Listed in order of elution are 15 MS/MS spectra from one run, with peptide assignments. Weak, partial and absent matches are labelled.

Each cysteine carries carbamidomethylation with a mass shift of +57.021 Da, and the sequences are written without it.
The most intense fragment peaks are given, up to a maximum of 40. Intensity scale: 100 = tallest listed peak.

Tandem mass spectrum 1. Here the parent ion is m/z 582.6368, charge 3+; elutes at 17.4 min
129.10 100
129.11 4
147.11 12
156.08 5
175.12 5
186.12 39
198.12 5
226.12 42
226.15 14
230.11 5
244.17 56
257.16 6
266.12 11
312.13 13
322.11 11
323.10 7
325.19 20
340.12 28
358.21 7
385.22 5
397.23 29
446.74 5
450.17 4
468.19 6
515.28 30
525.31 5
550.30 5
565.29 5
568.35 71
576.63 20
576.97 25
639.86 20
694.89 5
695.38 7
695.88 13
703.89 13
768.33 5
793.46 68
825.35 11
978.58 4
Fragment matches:
147.11  y1 +K
244.17  y2 +P
358.21  y3 +N
568.35  y5 +PL
793.46  y7 +PQ
397.23  y7^2
978.58  y9 +GK
525.31  y10^2 +A
639.86  y12^2 +TQ
703.89  y13^2 +Q
515.28  y14^3 +H
340.12  b3 +SDH
468.19  b4 +Q
768.33  b7 +TQA
825.35  b8 +G
129.10  y1-H2O
226.15  y2-H2O
694.89  y13-H2O^2
695.38  y13-NH3^2
322.11  b3-H2O
450.17  b4-H2O
312.13  a3
576.63  parent-H2O^3
576.97  parent-NH3^3
186.12  int(GK)
198.12  int(PQ-CO)
226.12  int(PQ)
230.11  int(QT)
257.16  int(AGK)
266.12  int(HQ)
325.19  int(PLN)
385.22  int(QAGK)
550.30  int(PQPLN)
Possible identities: {"SDHQTQAGKPQPLNPK": 0.99}

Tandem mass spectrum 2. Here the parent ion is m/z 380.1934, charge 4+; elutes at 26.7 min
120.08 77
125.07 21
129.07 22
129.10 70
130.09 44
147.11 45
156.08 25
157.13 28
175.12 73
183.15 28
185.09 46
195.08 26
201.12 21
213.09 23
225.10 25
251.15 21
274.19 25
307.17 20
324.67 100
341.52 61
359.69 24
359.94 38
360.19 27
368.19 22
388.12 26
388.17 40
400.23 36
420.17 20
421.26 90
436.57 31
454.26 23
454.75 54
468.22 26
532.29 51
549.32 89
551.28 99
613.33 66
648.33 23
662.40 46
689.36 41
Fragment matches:
175.12  y1 +R
274.19  y2 +V
421.26  y3 +F
549.32  y4 +Q
662.40  y5 +L
400.23  y6^2 +H
532.29  y4-NH3
388.12  b3-NH3
420.17  b7-NH3^2
120.08  imm(F)
Possible identities: {"QEM[Oxidation]AKN[Deamidated]HLQFVR": 0.50, "Q[Deamidated]EM[Oxidation]AKNHLQFVR": 0.45}
Localization is not certain.

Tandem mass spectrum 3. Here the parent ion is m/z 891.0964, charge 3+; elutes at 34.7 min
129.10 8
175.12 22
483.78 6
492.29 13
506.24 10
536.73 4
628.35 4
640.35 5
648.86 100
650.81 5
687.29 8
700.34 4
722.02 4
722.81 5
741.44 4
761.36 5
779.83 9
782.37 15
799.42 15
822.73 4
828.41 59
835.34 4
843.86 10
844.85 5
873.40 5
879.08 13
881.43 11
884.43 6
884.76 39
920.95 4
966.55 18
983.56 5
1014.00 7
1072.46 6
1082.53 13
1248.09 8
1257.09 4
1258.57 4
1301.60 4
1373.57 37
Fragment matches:
175.12  y1 +R
492.29  y8^2
648.86  y11^2 +ANQ
799.42  y13^2 +WD
920.95  y15^2 +NE
1014.00  y16^2 +W
1082.53  y17^2 +H
828.41  y19^3 +YR
506.24  b4
1072.46  b8
536.73  b8^2
1373.57  b10 +WD
687.29  b10^2
722.81  b11^2 +A
779.83  b12^2 +N
843.86  b13^2 +Q
1248.09  b20^2
628.35  y5-NH3
741.44  y6-NH3
966.55  y8-NH3
483.78  y8-NH3^2
640.35  y11-NH3^2
835.34  b13-NH3^2
884.43  parent-H2O^3
884.76  parent-NH3^3
Possible identities: {"GEYRHWNEWDANQPQLQSVRR selected as M+2": 0.90}

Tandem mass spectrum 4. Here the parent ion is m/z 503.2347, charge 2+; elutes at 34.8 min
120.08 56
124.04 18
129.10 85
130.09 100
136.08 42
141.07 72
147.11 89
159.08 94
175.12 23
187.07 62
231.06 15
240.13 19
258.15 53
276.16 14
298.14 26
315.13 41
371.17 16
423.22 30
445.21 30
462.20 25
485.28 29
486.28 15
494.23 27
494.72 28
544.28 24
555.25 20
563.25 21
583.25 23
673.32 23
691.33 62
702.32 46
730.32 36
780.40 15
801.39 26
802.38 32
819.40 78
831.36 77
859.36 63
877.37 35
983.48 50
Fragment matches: -
Possible identities: unassigned

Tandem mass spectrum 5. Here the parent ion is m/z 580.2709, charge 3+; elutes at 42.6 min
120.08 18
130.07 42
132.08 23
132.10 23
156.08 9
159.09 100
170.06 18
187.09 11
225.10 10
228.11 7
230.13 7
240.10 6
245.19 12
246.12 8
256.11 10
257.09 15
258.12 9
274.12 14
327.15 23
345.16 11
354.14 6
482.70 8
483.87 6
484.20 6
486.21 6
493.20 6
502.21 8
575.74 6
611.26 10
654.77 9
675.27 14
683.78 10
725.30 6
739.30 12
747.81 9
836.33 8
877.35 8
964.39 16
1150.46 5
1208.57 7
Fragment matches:
132.10  y1 +L
245.19  y2 +L
1208.57  y12
274.12  b2 +WS
345.16  b3 +A
683.78  b13^2
747.81  b14^2 +Q
256.11  b2-H2O
327.15  b3-H2O
739.30  b14-NH3^2
246.12  a2
225.10  int(HS)
230.13  int(AW-CO)
258.12  int(AW)
159.09  imm(W)
Possible identities: {"WSAWSGSAGHHSDQLL": 0.90}

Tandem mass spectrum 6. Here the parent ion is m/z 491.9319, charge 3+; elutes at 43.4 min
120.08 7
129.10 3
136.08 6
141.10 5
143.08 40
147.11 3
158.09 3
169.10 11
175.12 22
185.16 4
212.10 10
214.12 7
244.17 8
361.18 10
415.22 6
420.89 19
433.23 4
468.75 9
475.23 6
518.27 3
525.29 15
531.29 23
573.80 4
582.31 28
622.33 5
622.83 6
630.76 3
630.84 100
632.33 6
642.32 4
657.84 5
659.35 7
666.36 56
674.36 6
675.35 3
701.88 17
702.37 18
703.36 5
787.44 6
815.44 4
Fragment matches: -
Possible identities: no confident match

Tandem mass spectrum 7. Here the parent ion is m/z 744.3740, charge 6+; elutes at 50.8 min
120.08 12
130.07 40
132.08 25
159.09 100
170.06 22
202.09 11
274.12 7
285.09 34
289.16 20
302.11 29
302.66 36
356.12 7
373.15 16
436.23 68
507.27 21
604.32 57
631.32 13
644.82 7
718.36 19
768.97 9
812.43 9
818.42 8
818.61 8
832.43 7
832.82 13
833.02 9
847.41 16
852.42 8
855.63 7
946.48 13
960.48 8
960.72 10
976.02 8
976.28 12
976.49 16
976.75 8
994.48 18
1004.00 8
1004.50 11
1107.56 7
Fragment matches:
289.16  y3 +GGR
436.23  y4 +F
507.27  y5 +A
604.32  y6 +P
302.66  y6^2
718.36  y7 +N
847.41  y8 +E
994.48  y9 +F
1107.56  y10 +L
946.48  y17^2
631.32  y17^3
1004.00  y18^2 +D
302.11  b2 +WD
373.15  b3 +A
818.42  b21^3
274.12  a2
120.08  imm(F)
159.09  imm(W)
1004.50  y18^2 iso1
Possible identities: {"WDAWSNSHHSDSLLSLRPLHIDGPDHKLHLFENPAFGGR selected as M+2": 0.85, "something else": 0.15}

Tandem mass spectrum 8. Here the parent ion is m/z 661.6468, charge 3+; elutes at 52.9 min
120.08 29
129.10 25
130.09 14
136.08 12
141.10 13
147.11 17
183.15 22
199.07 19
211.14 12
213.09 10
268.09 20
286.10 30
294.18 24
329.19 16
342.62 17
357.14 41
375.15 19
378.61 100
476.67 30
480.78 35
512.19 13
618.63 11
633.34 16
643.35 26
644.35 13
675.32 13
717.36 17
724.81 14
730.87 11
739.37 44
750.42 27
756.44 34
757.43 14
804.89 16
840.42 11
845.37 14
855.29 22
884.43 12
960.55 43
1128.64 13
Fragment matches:
147.11  y1 +K
294.18  y2 +F
750.42  y6
960.55  y8 +PL
480.78  y8^2
1128.64  y10 +PA
129.10  y1-H2O
130.09  y1-NH3
120.08  imm(F)
Possible identities: {"S[Phospho]SSAMPDVPAPLTNLQFK": 0.30, "SSS[Phospho]AMPDVPAPLTNLQFK": 0.25, "SS[Phospho]SAMPDVPAPLTNLQFK": 0.25, "something else": 0.20}
Localization is not certain.

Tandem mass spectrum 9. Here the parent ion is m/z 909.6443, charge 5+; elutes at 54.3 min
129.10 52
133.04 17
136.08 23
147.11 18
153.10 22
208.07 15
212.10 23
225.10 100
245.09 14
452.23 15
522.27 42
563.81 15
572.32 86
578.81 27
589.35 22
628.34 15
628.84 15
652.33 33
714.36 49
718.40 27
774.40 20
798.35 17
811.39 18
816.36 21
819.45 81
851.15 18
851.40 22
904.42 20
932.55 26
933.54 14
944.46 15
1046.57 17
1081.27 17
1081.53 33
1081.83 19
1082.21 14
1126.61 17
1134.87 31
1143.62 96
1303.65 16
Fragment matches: -
Possible identities: not identified

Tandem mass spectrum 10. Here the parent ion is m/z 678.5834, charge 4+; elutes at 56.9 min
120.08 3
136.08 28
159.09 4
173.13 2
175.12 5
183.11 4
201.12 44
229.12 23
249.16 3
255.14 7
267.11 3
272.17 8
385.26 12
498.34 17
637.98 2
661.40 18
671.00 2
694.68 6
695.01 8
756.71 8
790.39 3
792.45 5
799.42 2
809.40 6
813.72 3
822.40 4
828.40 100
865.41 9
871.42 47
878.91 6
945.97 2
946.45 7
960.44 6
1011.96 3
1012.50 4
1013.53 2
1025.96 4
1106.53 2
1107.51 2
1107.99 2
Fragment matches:
175.12  y1 +R
272.17  y2 +P
385.26  y3 +L
498.34  y4 +I
661.40  y5 +Y
792.45  y6 +M
799.42  y13^2
637.98  y15^3 +YE[Cation:Na]
671.00  y16^3 +V
694.68  y17^3 +A
756.71  y18^3 +W
790.39  y19^3 +T
809.40  y20^3 +G
828.40  y21^3 +G
871.42  y22^3 +E
229.12  b2 +VE
878.91  b16^2
960.44  b17^2 +Y
1025.96  b18^2 +M
255.14  y2-NH3
201.12  a2
120.08  imm(F)
136.08  imm(Y)
159.09  imm(W)
695.01  y17^3 iso1
Possible identities: {"VEGGTWAVYERPNFAGYMYILPR and a sodium ion in place of a proton (+21.982 Da), position not fixed by the fragments": 0.90}

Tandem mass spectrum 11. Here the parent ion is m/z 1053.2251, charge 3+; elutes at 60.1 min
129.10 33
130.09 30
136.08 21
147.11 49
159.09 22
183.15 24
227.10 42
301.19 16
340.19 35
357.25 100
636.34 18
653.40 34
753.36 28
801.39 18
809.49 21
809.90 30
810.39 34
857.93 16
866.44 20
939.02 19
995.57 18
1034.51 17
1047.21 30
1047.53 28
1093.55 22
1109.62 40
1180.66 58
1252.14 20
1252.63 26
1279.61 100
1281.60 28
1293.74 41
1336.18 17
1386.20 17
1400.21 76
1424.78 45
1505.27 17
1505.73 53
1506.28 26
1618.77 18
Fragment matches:
147.11  y1 +K
357.25  y3 +PL
653.40  y6 +PAQ
809.49  y7 +R
995.57  y8 +W
1109.62  y9 +N
1180.66  y10 +A
1293.74  y11 +L
1424.78  y12 +M
939.02  y16^2
1093.55  b9
1279.61  b11 +GE
753.36  b13^2 +PE
1618.77  b14 +L
809.90  b14^2
866.44  b15^2 +L
1252.14  b21^2
1336.18  b23^2 +PA
1400.21  b24^2 +Q
1505.27  b26^2 +PL
129.10  y1-H2O
130.09  y1-NH3
801.39  b14-NH3^2
857.93  b15-NH3^2
227.10  int(EP)
340.19  int(PEL)
159.09  imm(W)
Possible identities: {"FRTLNFNAEGEPELLMLANWRPAQPLK selected as M+2": 0.99}

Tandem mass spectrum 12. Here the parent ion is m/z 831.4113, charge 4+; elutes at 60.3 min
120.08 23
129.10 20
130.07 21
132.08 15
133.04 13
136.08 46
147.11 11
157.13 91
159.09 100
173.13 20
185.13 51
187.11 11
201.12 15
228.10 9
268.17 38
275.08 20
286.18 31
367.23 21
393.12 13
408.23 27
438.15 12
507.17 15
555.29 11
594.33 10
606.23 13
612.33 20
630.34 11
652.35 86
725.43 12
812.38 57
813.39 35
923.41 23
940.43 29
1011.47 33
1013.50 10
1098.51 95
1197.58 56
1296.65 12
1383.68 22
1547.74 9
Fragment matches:
147.11  y1 +K
408.23  y4 +GGF
555.29  y5 +F
652.35  y6 +P
812.38  y7 +C
940.43  y8 +Q
1011.47  y9 +A
1098.51  y10 +S
1197.58  y11 +V
1296.65  y12 +V
1383.68  y13 +S
185.13  b2 +AI
286.18  b3 +T
630.34  b7
129.10  y1-H2O
923.41  y8-NH3
268.17  b3-H2O
367.23  b4-H2O
612.33  b7-H2O
725.43  b8-H2O
157.13  a2
173.13  int(TV-CO)
187.11  int(VS)
201.12  int(TV)
275.08  int(NC)
438.15  int(NCY)
120.08  imm(F)
133.04  imm(C(cam))
136.08  imm(Y)
159.09  imm(W)
Possible identities: {"AITVSSALQSGTVWVNCYSVVSAQCPFGGFK selected as M+2": 0.90}

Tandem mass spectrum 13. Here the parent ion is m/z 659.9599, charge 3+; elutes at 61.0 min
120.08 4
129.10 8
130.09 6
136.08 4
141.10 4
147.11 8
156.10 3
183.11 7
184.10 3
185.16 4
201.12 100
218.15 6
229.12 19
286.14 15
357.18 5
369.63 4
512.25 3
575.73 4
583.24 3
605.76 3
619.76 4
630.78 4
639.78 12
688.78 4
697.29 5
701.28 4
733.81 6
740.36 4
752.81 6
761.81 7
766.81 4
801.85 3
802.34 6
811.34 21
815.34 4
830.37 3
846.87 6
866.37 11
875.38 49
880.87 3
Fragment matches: -
Possible identities: no peptide assigned

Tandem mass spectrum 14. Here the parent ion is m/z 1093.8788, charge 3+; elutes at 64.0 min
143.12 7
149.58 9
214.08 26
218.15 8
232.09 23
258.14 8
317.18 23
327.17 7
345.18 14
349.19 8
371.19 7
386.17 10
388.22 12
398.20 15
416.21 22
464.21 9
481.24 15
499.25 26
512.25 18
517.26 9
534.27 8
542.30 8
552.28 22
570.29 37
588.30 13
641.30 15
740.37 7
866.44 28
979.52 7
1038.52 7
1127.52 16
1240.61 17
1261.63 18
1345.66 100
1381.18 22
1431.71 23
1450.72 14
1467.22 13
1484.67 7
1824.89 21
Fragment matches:
218.15  y2 +AK
349.19  y3 +M
512.25  y4 +Y
641.30  y5 +E
740.37  y6 +V
1127.52  y10
1240.61  y11 +L
1484.67  y13 +ED
1824.89  y17
1261.63  y23^2
1345.66  y25^2 +PA
1381.18  y26^2 +A
1431.71  y27^2 +T
1467.22  y28^2 +A
232.09  b3 +SSG
345.18  b4 +L
416.21  b5 +A
517.26  b6 +T
588.30  b7 +A
214.08  b3-H2O
327.17  b4-H2O
398.20  b5-H2O
499.25  b6-H2O
570.29  b7-H2O
317.18  a4
388.22  a5
258.14  int(SGL)
Possible identities: {"SSGLATAPAPSLERDLGAVEDLGGCLVEYMAK selected as M+2": 0.90}

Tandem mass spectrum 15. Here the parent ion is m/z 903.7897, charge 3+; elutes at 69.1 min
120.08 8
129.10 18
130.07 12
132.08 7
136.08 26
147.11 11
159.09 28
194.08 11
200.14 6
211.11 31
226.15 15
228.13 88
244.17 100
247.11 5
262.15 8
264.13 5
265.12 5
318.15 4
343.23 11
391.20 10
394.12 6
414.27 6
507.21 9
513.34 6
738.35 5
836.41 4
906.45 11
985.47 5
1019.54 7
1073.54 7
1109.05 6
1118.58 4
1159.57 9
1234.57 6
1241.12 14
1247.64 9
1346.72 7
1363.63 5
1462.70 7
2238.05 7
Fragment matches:
147.11  y1 +K
244.17  y2 +P
343.23  y3 +V
414.27  y4 +A
513.34  y5 +V
906.45  y8 +YDD
1019.54  y9 +L
1247.64  y11 +EV
1346.72  y12 +V
1073.54  y19^2
1109.05  y20^2 +A
1159.57  y21^2 +T
1241.12  y22^2 +Y
228.13  b2 +VQ
391.20  b3 +Y
129.10  y1-H2O
226.15  y2-H2O
211.11  b2-NH3
836.41  b15-H2O^2
200.14  a2
247.11  int(YT-H2O)
265.12  int(YT)
394.12  int(YDD)
507.21  int(LYDD)
136.08  imm(Y)
Possible identities: {"VQYTAYEEGAHLVEVLYDDVAVPK selected as M+1": 0.99}

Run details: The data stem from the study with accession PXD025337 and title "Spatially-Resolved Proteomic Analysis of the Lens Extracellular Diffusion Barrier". Sample: Bos taurus. The study characterises proteins that may form the extracellular diffusion barrier in the bovine lens. Three regions of the lens cortex, defined by dye penetration, were isolated by laser capture microdissection. Soluble and insoluble protein fractions from each region were compared by quantitative proteomics. Conditions of this sample: material: lens cortex (laser capture microdissected). The peptides come from proteins digested with trypsin. Fragmentation was carried out by HCD, with Q Exactive Plus as the instrument.